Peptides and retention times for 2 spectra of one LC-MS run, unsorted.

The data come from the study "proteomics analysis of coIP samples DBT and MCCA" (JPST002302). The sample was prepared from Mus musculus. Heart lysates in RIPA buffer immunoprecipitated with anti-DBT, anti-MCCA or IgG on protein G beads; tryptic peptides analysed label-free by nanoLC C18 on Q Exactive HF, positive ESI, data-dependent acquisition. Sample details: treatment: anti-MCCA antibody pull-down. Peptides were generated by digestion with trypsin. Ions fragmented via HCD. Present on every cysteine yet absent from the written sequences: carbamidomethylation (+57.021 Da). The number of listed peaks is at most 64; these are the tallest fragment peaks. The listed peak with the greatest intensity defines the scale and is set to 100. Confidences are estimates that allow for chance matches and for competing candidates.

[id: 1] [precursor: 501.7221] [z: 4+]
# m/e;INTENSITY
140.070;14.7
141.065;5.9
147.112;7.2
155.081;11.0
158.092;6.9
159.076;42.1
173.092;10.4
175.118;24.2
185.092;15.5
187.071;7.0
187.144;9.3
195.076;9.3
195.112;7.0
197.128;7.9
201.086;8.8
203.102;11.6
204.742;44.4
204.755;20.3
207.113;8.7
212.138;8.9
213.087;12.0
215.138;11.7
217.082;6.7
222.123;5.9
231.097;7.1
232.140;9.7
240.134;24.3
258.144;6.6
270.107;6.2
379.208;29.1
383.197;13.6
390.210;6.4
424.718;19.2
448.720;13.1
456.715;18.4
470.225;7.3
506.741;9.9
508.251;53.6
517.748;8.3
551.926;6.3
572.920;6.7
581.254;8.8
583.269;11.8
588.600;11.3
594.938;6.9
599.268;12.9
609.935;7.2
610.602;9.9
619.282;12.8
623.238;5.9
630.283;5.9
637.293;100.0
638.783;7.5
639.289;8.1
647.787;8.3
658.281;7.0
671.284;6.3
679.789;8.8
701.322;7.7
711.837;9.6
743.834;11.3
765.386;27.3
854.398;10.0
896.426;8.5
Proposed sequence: SAETEKEM[+15.9949]AN[+0.9840]MKEEFGR (fairly confident, 85%) / SAETEKEMAN[+0.9840]M[+15.9949]KEEFGR (doubtful, 10%)
Peak annotations, taking the likeliest candidate: {"175.12": "y1", "232.14": "y2", "379.21": "y3", "508.25": "y4", "637.29": "y5", "765.39": "y6", "383.20": "y6(2+)", "896.43": "y7", "448.72": "y7(2+)", "679.79": "y11(2+)", "743.83": "y12(2+)", "572.92": "y14(3+)", "159.08": "b2", "158.09": "y1-17", "619.28": "y5-18", "647.79": "y11-64(2+)", "711.84": "y12-64(2+)", "141.07": "b2-18", "270.11": "b3-18", "173.09": "internal AE-28", "187.07": "internal AN[+0.9840]", "201.09": "internal AE", "203.10": "internal ET-28", "213.09": "internal ET-18", "231.10": "internal ET", "240.13": "internal EK-18", "258.14": "internal EK"}
RT (min): 11.4

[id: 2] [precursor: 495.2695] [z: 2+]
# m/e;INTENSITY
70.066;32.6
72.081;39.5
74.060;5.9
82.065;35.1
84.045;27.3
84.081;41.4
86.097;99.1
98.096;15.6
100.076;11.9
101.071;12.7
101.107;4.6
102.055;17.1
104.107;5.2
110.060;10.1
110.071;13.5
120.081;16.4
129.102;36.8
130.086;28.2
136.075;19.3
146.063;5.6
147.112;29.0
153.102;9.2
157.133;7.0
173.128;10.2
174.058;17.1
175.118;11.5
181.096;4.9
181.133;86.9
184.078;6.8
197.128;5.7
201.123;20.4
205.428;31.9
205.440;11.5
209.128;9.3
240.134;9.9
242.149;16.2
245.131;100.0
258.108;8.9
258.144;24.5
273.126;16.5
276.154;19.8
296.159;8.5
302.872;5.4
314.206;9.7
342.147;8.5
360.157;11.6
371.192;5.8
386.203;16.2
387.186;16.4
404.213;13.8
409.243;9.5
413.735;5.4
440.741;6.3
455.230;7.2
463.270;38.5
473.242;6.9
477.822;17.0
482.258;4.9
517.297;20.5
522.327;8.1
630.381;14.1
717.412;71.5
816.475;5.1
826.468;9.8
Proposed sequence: [+42.0106]-MVSLLQEK (fairly confident, 85%)
Peak annotations: {"147.11": "y1", "276.15": "y2", "404.21": "y3", "517.30": "y4", "630.38": "y5", "717.41": "y6", "816.48": "y7", "174.06": "b1", "273.13": "b2", "360.16": "b3", "473.24": "b4", "129.10": "y1-18", "130.09": "y1-17", "258.14": "y2-18", "386.20": "y3-18", "387.19": "y3-17", "342.15": "b3-18", "455.23": "b4-18", "146.06": "a1", "245.13": "a2", "173.13": "internal SL-28", "201.12": "internal SL", "242.15": "internal LQ", "258.11": "internal QE", "314.21": "internal SLL", "371.19": "internal LQE", "72.08": "imm V", "84.05": "imm E-18", "84.08": "imm K-17", "86.10": "imm L/I", "101.07": "imm Q", "101.11": "imm K", "102.06": "imm E"}
RT (min): 21.4